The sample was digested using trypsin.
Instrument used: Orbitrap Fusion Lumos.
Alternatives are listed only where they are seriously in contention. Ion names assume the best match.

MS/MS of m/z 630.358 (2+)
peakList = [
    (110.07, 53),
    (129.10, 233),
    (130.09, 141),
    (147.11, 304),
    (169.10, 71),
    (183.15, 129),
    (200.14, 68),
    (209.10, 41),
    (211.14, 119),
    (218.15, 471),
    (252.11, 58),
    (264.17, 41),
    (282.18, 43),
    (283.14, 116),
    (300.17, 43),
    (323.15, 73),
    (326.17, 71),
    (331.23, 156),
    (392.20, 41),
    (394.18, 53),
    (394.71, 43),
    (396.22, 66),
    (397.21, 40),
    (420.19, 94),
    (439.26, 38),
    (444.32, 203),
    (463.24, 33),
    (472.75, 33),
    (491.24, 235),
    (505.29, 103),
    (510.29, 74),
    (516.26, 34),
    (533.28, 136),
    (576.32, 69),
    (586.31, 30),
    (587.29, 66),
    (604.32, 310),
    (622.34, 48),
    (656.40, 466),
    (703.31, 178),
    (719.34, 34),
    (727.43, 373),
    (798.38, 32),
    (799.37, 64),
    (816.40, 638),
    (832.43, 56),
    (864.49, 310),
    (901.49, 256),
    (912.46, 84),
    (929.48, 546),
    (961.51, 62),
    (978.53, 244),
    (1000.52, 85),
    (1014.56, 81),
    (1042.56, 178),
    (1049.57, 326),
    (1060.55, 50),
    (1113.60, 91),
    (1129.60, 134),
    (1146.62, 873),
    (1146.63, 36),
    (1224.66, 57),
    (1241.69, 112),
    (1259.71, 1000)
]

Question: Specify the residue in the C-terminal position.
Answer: Lysine (K)

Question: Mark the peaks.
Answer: y1 +K = 147.11 | y2 +A = 218.15 | y3 +L = 331.23 | y4 +I = 444.32 | y6 +PD = 656.40 | y7 +A = 727.43 | y8 +H = 864.49 | y9 +N = 978.53 | y10 +A = 1049.57 | y11 +P = 1146.62 | b2 +LP = 211.14 | b3 +A = 282.18 | b4 +N = 396.22 | b5 +H = 533.28 | b6 +A = 604.32 | b8 +PD = 816.40 | b9 +I = 929.48 | b10 +L = 1042.56 | b11 +A = 1113.60 | y1-H2O = 129.10 | y1-NH3 = 130.09 | y2-H2O = 200.14 | y9-NH3 = 961.51 | y11-NH3 = 1129.60 | b3-H2O = 264.17 | b6-H2O = 586.31 | b6-NH3 = 587.29 | b8-NH3 = 799.37 | b9-NH3 = 912.46 | a2 = 183.15 | a5 = 505.29 | a6 = 576.32 | a9 = 901.49 | a10 = 1014.56 | prec = 1259.71 | internal PA = 169.10 | internal HA = 209.10 | internal NH = 252.11 | internal PAN = 283.14 | internal ANH = 323.15 | internal PDI = 326.17 | internal ANHA = 394.18 | internal APDI = 397.21 | internal PDIL = 439.26 | internal PANHA = 491.24 | internal PDILA = 510.29 | H immonium = 110.07

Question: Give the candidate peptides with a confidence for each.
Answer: {"LPANHAPDILAK": "very high"}

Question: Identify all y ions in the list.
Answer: y1, y2, y3, y4, y6, y7, y8, y9, y10 and y11.

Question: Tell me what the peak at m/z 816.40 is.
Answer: The ion b8 gives the peak at m/z 816.40; it corresponds to the first 8 residues (LPANHAPD), charge 1+.

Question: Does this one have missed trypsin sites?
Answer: None.

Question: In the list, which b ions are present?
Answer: b2, b3, b4, b5, b6, b8, b9, b10 and b11.